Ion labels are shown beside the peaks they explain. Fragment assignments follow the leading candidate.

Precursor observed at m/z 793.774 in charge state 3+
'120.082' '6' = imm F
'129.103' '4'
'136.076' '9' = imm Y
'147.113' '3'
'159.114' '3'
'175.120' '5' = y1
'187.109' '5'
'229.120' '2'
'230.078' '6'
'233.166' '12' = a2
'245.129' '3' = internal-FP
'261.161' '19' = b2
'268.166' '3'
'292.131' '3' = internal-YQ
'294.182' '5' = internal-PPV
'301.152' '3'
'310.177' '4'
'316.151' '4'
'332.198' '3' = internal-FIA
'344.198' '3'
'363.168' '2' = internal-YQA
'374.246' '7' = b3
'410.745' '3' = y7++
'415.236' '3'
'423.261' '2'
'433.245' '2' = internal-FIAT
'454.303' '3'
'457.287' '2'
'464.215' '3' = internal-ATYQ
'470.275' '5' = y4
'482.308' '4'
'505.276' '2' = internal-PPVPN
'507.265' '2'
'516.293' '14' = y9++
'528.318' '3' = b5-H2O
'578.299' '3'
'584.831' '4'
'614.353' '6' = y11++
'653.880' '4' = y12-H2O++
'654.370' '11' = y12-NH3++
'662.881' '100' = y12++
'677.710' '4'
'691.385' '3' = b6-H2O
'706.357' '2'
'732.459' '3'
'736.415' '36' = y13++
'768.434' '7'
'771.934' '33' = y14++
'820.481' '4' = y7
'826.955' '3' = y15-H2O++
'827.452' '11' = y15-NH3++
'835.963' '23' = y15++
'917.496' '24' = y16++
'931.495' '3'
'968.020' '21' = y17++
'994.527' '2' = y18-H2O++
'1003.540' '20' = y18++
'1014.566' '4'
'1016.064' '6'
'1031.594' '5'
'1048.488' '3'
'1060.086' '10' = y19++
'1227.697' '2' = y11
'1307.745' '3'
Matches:
#1 LFIATYQAFPPVPNPPRPPTR (99%)
Modifications: none
Calculated mass: 2378.2899 Da
Cleavages seen: 13 of 20
Source protein: Beta-arrestin-2 (ARRB2, P32121)
Location: 80-100
Stretches of unproven order: L1-F2, P11-V12, P13-N14, P15-R17, P18-T20

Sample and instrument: Material from Homo sapiens was analysed. Fragment ions were generated by HCD.